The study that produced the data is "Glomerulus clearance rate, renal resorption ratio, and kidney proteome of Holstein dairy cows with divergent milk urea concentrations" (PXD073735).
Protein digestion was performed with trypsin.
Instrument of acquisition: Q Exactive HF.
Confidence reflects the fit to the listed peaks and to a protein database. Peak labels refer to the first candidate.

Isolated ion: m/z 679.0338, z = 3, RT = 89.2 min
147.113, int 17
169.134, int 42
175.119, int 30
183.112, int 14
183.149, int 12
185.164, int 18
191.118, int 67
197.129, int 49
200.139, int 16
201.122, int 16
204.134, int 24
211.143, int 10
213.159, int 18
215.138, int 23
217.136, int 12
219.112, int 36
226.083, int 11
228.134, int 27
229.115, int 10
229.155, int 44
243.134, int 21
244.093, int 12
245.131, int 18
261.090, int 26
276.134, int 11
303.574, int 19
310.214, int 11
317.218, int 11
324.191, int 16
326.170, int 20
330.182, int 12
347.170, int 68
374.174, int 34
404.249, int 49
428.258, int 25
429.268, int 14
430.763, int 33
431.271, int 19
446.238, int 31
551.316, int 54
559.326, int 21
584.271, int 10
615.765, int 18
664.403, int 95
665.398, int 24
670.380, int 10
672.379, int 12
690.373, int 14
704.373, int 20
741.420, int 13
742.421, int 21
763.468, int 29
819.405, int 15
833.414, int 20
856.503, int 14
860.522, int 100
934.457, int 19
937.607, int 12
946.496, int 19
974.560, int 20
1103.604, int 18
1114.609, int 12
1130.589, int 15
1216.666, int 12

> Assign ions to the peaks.
y8 at 860.522, y6 at 664.403, b3 at 347.170, a2 at 191.118, y5 at 551.316, y4 at 404.249, int PV at 197.129, int PV-CO at 169.134, b2 at 219.112, int LME at 374.174, y8^2 at 430.763, b4 at 446.238, y7 at 763.468, int QV at 228.134, int ME at 261.090, y2 at 204.134, int EL-CO at 215.138, b5 at 559.326, int EL at 243.134, y9 at 974.560, int VL-CO at 185.164, y10 at 1103.604, int VL at 213.159, int LM at 245.131, y1 at 147.113, y6-NH3^2 at 324.191, int QV-CO at 200.139, int SL at 201.122, b7 at 819.405, int SL-H2O at 183.112, int LM-CO at 217.136, int EN at 244.093, int FQ at 276.134, int EN-H2O at 226.083, int PVL at 310.214, y3 at 317.218

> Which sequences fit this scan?
AFQVLMELENPVLFSLGK, 0.99

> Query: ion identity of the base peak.
The m/z 860.522 peak is y8, meaning the last 8 residues (PVLFSLGK), charge 1+.

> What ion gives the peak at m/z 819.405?
m/z 819.405 is b7: the first 7 residues (AFQVLME), charge 1+.

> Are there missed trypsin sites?
It has none.

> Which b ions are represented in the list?
b2, b3, b4, b5 and b7.